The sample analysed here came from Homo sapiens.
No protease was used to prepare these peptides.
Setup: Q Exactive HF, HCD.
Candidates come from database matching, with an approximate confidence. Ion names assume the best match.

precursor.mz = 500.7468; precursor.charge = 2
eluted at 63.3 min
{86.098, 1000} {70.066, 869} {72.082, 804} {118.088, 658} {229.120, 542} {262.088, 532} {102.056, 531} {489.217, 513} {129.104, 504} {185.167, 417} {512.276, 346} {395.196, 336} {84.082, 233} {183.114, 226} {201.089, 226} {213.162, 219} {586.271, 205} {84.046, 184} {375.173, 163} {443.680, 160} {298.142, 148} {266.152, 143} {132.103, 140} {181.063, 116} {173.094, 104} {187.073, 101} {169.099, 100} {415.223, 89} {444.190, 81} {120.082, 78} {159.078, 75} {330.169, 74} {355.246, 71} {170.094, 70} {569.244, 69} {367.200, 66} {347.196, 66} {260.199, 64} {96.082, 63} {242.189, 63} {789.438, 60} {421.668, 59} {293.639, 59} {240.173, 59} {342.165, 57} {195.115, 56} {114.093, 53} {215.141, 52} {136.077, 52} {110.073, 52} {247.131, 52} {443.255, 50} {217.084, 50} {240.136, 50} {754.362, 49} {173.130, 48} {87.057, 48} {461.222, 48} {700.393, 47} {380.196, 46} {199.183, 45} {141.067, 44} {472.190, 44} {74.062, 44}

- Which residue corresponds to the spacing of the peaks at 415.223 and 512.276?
  A difference of 97.053 is observed; it matches proline (P), residue mass 97.053.

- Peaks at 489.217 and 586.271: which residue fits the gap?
  The peaks are 97.054 apart, matching proline (P) with residue mass 97.053.

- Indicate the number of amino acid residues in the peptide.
  Peptide length = 9 residues.

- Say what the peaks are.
  * 118.09 = y_1
* 247.13 = y_2
* 415.22 = y_4
* 512.28 = y_5
* 262.09 = b_2
* 375.17 = b_3
* 489.22 = b_4
* 586.27 = b_5
* 754.36 = b_7
* 229.12 = y_2-18
* 472.19 = b_4-17
* 569.24 = b_5-17
* 87.06 = a_1
* 461.22 = a_4
* 169.10 = internal PA
* 173.09 = internal AE-28
* 195.12 = internal PP
* 201.09 = internal AE
* 266.15 = internal PPA
* 298.14 = internal PAE
* 380.20 = internal NPPA
* 395.20 = internal PPAE
* 70.07 = imm(P)
* 72.08 = imm(V)
* 84.05 = imm(E-18)
* 86.10 = imm(L/I)
* 102.06 = imm(E)

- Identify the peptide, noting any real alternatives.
  #1 NM[+15.9949]LNPPAEV, probability 99%

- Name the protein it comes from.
  X-ray repair cross-complementing protein 5 (XRCC5, P13010), residues 514 to 522.